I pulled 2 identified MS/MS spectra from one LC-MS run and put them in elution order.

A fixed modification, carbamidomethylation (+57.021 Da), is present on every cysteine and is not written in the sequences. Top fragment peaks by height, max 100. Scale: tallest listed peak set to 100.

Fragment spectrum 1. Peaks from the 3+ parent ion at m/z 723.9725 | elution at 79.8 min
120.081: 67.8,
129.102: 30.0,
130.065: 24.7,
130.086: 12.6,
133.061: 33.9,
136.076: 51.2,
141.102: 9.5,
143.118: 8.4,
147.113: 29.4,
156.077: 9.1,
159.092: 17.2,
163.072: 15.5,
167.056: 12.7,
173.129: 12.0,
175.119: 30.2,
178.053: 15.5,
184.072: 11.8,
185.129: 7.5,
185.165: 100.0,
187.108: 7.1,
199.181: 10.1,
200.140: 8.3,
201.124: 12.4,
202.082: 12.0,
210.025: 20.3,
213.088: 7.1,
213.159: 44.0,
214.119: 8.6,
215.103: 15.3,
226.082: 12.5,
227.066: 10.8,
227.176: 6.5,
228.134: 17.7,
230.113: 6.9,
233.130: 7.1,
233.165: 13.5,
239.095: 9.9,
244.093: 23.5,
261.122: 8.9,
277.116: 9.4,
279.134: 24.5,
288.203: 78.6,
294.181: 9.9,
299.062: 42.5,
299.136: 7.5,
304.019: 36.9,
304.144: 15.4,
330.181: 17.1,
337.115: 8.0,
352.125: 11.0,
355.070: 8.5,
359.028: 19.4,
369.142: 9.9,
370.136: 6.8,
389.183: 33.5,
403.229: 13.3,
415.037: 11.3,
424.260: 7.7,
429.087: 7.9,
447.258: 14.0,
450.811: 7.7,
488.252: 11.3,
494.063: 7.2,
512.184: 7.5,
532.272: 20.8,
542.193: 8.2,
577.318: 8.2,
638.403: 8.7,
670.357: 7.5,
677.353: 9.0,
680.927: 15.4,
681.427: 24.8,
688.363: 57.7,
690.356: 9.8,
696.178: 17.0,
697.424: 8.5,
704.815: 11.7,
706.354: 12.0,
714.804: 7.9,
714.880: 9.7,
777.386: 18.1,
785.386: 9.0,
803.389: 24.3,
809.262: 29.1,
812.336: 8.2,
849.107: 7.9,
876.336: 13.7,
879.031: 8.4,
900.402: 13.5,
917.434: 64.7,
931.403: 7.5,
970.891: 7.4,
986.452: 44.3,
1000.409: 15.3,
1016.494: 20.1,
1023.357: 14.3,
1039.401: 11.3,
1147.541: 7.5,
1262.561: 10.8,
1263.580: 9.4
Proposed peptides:
  DQQEAALVDMVNDGVEDLR with an iron(III) ion in place of three protons (+52.911 Da); the site is not settled, 0.90
Peak assignments:
mz,ion
175.119,y1
226.082,b2-H2O
227.066,b2-NH3
244.093,b2
288.203,y2
403.229,y3
532.272,y4
670.357,y6-H2O
688.363,y6
696.178,b6
785.386,y7-H2O
803.389,y7
809.262,b7
900.402,y8-NH3
917.434,y8
1016.494,y9
1023.357,b9
1147.541,y10
1262.561,y11

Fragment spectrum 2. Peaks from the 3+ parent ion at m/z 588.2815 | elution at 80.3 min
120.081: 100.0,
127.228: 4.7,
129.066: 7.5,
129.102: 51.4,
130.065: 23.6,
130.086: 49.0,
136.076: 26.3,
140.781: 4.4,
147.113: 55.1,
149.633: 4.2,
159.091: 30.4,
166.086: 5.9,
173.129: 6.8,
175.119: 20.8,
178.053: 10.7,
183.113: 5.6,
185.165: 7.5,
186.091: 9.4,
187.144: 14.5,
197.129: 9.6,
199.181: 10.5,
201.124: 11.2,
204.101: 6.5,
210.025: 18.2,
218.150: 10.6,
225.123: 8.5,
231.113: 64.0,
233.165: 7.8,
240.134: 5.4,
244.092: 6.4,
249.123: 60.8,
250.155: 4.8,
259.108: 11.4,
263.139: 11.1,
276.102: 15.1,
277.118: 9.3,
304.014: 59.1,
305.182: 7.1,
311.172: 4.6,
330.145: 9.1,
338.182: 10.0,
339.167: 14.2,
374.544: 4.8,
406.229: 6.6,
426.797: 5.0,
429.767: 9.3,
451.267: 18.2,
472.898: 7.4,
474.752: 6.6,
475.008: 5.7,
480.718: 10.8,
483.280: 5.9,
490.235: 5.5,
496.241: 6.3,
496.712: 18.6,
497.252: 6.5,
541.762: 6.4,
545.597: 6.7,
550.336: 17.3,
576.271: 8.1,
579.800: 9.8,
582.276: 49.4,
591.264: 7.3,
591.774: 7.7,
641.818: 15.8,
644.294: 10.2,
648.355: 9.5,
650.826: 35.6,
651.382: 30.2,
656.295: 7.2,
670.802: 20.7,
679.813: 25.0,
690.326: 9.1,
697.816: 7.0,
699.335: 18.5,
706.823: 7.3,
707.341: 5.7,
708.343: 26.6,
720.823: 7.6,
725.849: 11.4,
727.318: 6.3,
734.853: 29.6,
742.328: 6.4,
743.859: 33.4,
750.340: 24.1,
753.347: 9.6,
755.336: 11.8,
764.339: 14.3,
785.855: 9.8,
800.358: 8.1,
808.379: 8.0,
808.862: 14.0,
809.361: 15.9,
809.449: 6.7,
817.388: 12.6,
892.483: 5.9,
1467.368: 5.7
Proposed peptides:
  EFADSLGIPFLETSAK and a potassium ion in place of a proton (+37.956 Da), position not fixed by the fragments, 0.90
Peak assignments:
mz,ion
120.081,immonium F
129.102,y1-H2O
130.086,y1-NH3
147.113,y1
201.124,y2-NH3
218.150,y2
249.123,a2
259.108,b2-H2O
277.118,b2
305.182,y3
330.145,b3-H2O
406.229,y4
496.241,y14^3
582.276,prec-H2O^3
648.355,y6
699.335,y13-H2O^2
708.343,y13^2
734.853,y14-H2O^2
743.859,y14^2
892.483,y8

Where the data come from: The sample material stems from Homo sapiens. Sample conditions: material: oocyte (single cell); time: metaphase II; treatment: in vivo maturation. The proteins underwent trypsin digestion. Fragmentation by HCD; spectra measured on Q Exactive HF.